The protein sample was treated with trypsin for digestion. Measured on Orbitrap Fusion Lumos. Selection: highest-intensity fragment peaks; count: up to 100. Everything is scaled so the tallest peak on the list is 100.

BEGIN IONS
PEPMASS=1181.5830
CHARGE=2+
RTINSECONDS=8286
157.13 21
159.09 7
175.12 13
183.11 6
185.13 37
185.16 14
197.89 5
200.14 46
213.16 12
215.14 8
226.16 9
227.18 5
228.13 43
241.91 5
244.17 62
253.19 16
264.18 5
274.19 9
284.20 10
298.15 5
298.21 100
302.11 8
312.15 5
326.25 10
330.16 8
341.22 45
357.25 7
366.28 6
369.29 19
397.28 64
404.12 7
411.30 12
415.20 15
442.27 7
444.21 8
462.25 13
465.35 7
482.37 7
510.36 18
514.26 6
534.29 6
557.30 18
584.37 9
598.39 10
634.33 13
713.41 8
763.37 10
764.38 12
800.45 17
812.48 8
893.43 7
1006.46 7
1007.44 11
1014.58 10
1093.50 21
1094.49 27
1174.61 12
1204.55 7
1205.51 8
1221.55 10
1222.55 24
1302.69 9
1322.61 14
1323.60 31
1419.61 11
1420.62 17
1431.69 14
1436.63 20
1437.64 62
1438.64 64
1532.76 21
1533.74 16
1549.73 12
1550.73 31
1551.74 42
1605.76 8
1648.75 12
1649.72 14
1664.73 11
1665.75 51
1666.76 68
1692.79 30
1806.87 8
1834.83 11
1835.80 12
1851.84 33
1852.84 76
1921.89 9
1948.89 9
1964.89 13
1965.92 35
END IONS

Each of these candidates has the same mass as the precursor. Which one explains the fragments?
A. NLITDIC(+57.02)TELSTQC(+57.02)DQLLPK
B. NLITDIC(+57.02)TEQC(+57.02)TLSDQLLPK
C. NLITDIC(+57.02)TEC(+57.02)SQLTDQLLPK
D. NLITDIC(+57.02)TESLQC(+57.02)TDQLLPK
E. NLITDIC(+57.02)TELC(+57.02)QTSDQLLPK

Option B: NLITDIC(+57.02)TEQC(+57.02)TLSDQLLPK.

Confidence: confident
Labelled peaks:
- a2, 200.14
- y2-H2O, 226.16
- b2, 228.13
- y2, 244.17
- int ITD-H2O, 312.15
- int ITD, 330.16
- b3, 341.22
- y3, 357.25
- b4, 442.27
- int LSDQ, 444.21
- b5, 557.30
- y5, 598.39
- y6, 713.41
- y7, 800.45
- y9, 1014.58
- y10, 1174.61
- y11, 1302.69
- y12, 1431.69
- y13, 1532.76
- b14, 1649.72
- y14, 1692.79
Likely interfering peptide: ALLVLWDINTQSNEETAGMVR, 2+, precursor 1180.60. Ions: y1 175.12, b2 185.13, y2 274.19, b3 298.21, b4 397.28, y4 462.25, b5 510.36, y6 634.33, y9 1006.46, y10 1093.50, y11 1221.55, y12 1322.61, y14 1549.73